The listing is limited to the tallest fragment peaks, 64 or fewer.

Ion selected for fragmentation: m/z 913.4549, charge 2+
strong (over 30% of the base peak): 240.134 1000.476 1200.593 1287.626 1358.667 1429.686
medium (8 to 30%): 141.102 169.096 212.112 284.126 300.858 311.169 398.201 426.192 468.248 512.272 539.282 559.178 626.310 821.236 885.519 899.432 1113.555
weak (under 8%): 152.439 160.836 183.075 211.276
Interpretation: LDPAAASSITC(cam)AGVTTYK (90%)
Calculated mass: 1824.8928 Da | Precursor error: +1.4 ppm | Protein match: Alcohol dehydrogenase (adh, Q99W07) | Organism: Staphylococcus aureus
Assignments:
512.27: y4
899.43: y8
1000.48: y9
1113.56: y10
1200.59: y11
1287.63: y12
1358.67: y13
1429.69: y14
468.25: b5
539.28: b6
626.31: b7
141.10: PA-28 internal
169.10: PA internal
240.13: PAA internal
284.13: DPA internal
311.17: PAAA internal
398.20: PAAAS internal

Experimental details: The biological material was derived from Staphylococcus aureus. Protein cleavage by trypsin. Instrument of acquisition: Orbitrap Fusion Lumos.